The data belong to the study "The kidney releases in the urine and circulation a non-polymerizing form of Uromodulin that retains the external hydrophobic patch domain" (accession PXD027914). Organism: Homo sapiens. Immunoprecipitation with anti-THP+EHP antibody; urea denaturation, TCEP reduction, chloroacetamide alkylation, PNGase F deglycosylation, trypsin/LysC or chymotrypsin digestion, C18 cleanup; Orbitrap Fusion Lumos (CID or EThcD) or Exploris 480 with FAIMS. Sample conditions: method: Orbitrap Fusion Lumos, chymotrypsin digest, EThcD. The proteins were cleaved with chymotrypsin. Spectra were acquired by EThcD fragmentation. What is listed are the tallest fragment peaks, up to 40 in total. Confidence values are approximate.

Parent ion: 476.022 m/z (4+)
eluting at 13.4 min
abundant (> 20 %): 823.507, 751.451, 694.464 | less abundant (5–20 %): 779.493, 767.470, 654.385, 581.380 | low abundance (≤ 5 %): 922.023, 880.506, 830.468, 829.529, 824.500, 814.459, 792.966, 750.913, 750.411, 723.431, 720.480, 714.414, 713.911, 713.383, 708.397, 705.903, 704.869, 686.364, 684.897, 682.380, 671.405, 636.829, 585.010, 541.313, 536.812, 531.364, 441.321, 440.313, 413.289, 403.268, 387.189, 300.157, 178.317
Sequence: EKKKVAQDQLRDKAPF
Probability correct: 0.90
Calculated monoisotopic mass: 1900.0530 Da | Matched intensity: 8% | Cleavages seen: 9 of 15 | Taxon: Homo sapiens
Annotated peaks: 830.468 [z7], 636.829 [z11²⁺], 686.364 [z12²⁺], 750.411 [z13²⁺], 814.459 [z14²⁺], 403.268 [c3], 531.364 [c4], 829.529 [c7], 536.812 [c9²⁺], 671.405 [c11²⁺], 792.966 [c13²⁺], 585.010 [c15³⁺], 750.913 [z13²⁺ iso1]